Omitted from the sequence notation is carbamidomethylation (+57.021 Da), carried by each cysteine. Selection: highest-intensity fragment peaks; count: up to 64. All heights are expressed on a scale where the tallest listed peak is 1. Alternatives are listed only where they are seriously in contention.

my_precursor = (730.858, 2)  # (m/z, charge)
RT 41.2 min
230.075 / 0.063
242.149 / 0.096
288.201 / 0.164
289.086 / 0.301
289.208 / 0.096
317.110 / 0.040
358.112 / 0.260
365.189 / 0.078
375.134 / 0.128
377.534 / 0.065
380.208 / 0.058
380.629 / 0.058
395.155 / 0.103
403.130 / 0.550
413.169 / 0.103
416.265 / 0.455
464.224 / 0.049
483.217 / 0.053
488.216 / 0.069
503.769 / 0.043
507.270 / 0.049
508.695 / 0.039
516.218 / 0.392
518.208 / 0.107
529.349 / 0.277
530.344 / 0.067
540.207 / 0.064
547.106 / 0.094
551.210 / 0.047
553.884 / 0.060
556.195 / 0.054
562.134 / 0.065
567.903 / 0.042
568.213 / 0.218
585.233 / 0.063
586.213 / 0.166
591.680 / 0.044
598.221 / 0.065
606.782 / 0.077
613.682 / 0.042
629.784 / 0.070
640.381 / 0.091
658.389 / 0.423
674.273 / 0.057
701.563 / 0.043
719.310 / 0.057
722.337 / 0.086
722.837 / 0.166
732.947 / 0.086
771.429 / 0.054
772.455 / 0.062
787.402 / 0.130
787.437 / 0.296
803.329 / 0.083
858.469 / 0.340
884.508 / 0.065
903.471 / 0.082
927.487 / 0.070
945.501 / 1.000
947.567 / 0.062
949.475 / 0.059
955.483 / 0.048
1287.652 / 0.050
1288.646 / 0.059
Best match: [+42.0106]-MDNLSAEEIQLR
Est. probability: 99%
Mods: acetylation on the N-terminus
Chemical formula: C60H101N17O23S
Cleavages seen: 10 of 11
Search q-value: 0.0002
Precursor neutral mass: 1459.701 Da
Order not fixed by the main ion series: L11-R12
Peak identities: int IQ 242.149, y2 288.201, b2 289.086, a3 375.134, b3 403.130, y3 416.265, a4 488.216, b4 516.218, y4 529.349, b5-H2O 585.233, b5-NH3 586.213, y5-H2O 640.381, y5 658.389, b6 674.273, parent-NH3++ 722.337, y6 787.437, b7 803.329, y7 858.469, y8-H2O 927.487, y8 945.501, y11 1287.652, y11 iso1 1288.646

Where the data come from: Sample from Ovis aries. Proteomic profiling of biodegradable small-diameter tissue-engineered vascular grafts explanted from the sheep carotid artery after long-term implantation, to find molecular signatures of graft remodelling or failure. Grafts are compared with intact contralateral carotid arteries from the same animals. Cleavage enzyme: trypsin. The experiment used timsTOF Pro as its mass spectrometer.